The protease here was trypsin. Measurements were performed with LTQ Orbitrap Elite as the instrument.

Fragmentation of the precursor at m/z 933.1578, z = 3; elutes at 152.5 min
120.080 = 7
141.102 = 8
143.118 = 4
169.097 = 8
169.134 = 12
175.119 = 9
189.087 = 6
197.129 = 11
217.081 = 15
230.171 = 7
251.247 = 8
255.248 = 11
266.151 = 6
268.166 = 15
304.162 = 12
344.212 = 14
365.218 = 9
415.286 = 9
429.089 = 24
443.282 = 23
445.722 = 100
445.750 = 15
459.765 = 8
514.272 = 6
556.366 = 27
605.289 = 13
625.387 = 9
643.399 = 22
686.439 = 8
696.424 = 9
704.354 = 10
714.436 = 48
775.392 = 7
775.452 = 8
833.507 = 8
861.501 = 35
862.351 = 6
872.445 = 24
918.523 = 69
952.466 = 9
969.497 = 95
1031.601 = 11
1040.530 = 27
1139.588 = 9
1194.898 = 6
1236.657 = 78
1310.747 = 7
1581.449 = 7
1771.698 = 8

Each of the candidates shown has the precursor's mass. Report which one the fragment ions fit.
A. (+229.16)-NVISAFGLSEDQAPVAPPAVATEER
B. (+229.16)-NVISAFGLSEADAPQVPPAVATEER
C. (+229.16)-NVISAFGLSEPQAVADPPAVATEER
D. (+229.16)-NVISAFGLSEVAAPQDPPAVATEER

Pick A, (+229.16)-NVISAFGLSEDQAPVAPPAVATEER. In terms of matched b and y ions, the counts are 18 for A, 15 for B, 15 for C and 15 for D.

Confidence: very high, 99%
Fragment annotation: y1 +R 175.12; y2 +E 304.16; y5 +ATE 605.29; y6 +V 704.35; y7 +A 775.39; y8 +P 872.45; y9 +P 969.50; y10 +A 1040.53; y11 +V 1139.59; y12 +P 1236.66; b1 +(+229.16)-N 344.21; b2 +V 443.28; b3 +I 556.37; b4 +S 643.40; b5 +A 714.44; b6 +F 861.50; b7 +G 918.52; b8 +L 1031.60; y9-NH3 952.47; b4-H2O 625.39; b5-H2O 696.42; a2 415.29; a5 686.44; a6 833.51; int AP-CO 141.10; int AP 169.10; int PV-CO 169.13; int SE-CO 189.09; int PV 197.13; int SE 217.08; int APP 266.15; int APV 268.17; int PVAP 365.22; immonium F 120.08; cleaved tag 230.17